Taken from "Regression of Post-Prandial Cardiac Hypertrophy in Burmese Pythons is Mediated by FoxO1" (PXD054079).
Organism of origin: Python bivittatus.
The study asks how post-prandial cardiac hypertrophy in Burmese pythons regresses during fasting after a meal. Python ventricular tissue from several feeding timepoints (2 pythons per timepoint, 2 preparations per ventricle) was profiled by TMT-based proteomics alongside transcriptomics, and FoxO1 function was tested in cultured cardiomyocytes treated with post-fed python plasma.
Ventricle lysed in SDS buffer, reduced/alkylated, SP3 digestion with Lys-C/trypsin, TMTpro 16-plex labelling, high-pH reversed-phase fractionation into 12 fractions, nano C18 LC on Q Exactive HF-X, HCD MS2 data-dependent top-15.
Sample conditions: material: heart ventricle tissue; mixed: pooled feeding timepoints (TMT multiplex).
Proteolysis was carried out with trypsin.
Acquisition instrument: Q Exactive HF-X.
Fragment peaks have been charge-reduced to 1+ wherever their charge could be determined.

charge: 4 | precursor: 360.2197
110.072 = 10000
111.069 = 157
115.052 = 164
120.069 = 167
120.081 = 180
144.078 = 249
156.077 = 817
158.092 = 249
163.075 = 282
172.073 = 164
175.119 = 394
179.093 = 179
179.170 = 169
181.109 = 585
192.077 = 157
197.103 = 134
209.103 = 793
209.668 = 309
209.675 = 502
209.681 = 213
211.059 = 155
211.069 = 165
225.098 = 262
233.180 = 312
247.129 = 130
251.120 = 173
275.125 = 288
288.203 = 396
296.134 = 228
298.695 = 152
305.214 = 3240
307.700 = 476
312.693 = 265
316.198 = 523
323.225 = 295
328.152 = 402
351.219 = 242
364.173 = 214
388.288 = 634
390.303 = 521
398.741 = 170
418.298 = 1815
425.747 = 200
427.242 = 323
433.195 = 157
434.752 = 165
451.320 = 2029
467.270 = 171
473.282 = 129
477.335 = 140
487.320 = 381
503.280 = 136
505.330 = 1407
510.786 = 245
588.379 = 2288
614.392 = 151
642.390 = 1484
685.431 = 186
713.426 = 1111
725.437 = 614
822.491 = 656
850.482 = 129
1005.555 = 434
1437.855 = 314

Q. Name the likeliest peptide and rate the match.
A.
- [+304.2071]-LSHAHHK[+304.2071] [0.99]

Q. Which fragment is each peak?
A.
110.072	immonium H
181.109	internal-HA-CO
197.103	internal-SH-CO
209.103	internal-HA
225.098	internal-SH
247.129	internal-HH-CO
275.125	internal-HH
296.134	internal-SHA
305.214	intact tag
312.693	b3-H2O++
390.303	a1+
398.741	y4++
418.298	b1+
425.747	b5++
433.195	internal-SHAH
451.320	y1+
467.270	y5++
477.335	a2+
487.320	b2-H2O+
505.330	b2+
510.786	y6++
588.379	y2+
614.392	a3+
642.390	b3+
685.431	a4+
713.426	b4+
725.437	y3+
822.491	a5+
850.482	b5+
1437.855	parent+

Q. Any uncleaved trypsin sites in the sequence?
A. None present.

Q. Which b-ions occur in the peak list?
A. b1, b2, b3, b4 and b5.